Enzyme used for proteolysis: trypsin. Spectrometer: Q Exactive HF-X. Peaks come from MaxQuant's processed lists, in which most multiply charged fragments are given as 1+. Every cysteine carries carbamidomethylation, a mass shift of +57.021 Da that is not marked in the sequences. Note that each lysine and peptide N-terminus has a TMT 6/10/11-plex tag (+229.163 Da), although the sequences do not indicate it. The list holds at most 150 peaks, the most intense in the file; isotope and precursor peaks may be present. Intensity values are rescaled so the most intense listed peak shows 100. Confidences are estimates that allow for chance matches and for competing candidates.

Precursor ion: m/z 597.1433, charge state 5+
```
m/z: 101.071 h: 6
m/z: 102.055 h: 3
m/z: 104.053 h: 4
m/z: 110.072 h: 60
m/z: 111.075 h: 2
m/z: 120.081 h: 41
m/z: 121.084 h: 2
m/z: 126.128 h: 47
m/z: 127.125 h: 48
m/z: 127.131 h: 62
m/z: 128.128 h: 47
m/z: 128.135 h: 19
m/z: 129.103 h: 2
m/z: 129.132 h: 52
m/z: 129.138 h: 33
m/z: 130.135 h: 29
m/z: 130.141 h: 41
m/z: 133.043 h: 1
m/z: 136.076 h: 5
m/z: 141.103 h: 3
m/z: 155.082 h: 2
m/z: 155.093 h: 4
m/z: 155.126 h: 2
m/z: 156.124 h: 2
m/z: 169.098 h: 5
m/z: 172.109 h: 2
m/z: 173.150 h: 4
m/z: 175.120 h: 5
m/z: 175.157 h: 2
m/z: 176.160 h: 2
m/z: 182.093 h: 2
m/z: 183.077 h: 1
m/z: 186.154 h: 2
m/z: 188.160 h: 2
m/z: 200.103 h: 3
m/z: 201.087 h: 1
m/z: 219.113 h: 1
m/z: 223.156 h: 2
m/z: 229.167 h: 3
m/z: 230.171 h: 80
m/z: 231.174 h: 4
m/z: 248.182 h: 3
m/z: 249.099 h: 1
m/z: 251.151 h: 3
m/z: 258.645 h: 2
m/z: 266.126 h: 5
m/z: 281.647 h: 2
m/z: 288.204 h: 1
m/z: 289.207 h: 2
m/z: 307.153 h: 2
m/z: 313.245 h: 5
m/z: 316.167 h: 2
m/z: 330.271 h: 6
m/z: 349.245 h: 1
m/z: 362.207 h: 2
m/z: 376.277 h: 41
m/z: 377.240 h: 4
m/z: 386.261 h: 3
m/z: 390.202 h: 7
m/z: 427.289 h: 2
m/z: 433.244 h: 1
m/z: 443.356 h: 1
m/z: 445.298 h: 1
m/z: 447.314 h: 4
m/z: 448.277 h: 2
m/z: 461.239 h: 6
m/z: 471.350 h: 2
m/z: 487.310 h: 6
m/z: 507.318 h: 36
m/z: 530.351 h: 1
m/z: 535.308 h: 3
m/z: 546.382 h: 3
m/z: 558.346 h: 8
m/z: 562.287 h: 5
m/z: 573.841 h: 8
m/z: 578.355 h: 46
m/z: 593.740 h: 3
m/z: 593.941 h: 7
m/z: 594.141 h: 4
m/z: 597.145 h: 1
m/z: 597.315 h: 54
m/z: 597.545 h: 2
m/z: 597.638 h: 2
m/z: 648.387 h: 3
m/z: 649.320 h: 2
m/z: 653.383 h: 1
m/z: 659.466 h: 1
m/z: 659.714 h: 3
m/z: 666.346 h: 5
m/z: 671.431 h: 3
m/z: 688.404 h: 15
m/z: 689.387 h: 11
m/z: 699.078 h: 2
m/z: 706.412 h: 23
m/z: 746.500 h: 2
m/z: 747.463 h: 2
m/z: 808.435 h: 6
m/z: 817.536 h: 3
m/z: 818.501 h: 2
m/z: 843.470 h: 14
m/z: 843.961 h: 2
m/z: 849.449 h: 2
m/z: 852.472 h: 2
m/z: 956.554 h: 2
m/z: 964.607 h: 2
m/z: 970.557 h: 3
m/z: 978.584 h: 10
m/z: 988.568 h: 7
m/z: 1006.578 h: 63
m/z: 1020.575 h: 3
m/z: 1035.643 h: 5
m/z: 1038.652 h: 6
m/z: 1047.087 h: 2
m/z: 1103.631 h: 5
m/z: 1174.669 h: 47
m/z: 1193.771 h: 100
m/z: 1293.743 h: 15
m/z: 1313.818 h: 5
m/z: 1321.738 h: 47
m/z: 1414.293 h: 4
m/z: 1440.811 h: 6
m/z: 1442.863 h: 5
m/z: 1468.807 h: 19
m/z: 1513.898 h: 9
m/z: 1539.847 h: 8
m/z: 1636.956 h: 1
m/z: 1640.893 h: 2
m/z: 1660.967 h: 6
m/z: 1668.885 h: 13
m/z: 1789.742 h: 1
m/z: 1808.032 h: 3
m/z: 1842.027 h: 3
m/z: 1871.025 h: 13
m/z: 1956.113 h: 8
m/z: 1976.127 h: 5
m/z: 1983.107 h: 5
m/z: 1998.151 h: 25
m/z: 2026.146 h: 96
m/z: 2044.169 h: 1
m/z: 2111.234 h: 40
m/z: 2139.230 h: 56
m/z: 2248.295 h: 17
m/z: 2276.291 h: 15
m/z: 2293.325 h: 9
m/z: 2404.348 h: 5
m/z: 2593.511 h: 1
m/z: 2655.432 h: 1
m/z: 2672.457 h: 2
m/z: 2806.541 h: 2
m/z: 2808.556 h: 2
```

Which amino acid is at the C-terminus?
Lysine (K)

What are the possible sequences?
CATSKPAFFAEKLHQAMK
Chance of being right: 0.99
Runners-up: none

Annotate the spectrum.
[(2026.15, "b(12)"), (230.17, "intact tag"), (1006.58, "b(5)"), (127.13, "reporter"), (110.07, "imm. H"), (2139.23, "b(13)"), (129.13, "reporter"), (127.13, "reporter"), (128.13, "reporter"), (1174.67, "b(7)"), (126.13, "reporter"), (1321.74, "b(8)"), (578.36, "y(3)"), (376.28, "y(1)"), (120.08, "imm. F"), (130.14, "reporter"), (2111.23, "a(13)"), (507.32, "y(2)"), (129.14, "reporter"), (130.14, "reporter"), (1998.15, "a(12)"), (706.41, "y(4)"), (1468.81, "b(9)"), (128.14, "reporter"), (2248.30, "a(14)"), (688.40, "y(4)-H2O"), (2276.29, "b(14)"), (1293.74, "a(8)"), (843.47, "y(5)"), (1668.89, "b(11)"), (689.39, "y(4)-NH3"), (978.58, "a(5)"), (1513.90, "y(9)"), (1539.85, "b(10)"), (558.35, "AEK internal"), (390.20, "b(1)"), (593.94, "parent-NH3 5+ M+1"), (988.57, "y(13) 2+"), (1660.97, "y(10)"), (1440.81, "a(9)"), (487.31, "EK internal"), (101.07, "imm. Q"), (461.24, "b(2)"), (2404.35, "b(15)"), (1976.13, "y(13)"), (1313.82, "y(7)"), (169.10, "PA internal"), (1103.63, "b(6)"), (266.13, "HQ internal"), (562.29, "b(3)"), (1442.86, "y(8)"), (594.14, "parent-NH3 5+ M+2"), (231.17, "intact tag M+1"), (104.05, "imm. M"), (593.74, "parent-NH3 5+"), (102.06, "imm. E"), (251.15, "LH internal"), (671.43, "AEKL internal"), (1808.03, "y(11)"), (141.10, "PA-CO internal"), (200.10, "QA internal"), (427.29, "SK-H2O internal"), (121.08, "imm. F M+1"), (316.17, "PAF internal"), (362.21, "a(1)"), (111.08, "imm. H M+1"), (1640.89, "a(11)"), (172.11, "QA-CO internal"), (223.16, "LH-CO internal"), (649.32, "b(4)"), (471.35, "KL internal"), (956.55, "y(6)"), (445.30, "SK internal"), (597.15, "parent 5+"), (219.11, "AF internal"), (133.04, "imm. C(cam)"), (201.09, "AE internal"), (433.24, "a(2)"), (443.36, "KL-CO internal"), (183.08, "AE-H2O internal")]

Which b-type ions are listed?
b1, b2, b3, b4, b5, b6, b7, b8, b9, b10, b11, b12, b13, b14 and b15.

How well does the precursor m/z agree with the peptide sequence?
Using the theoretical m/z of 597.1433, one obtains an error of 0.0 ppm.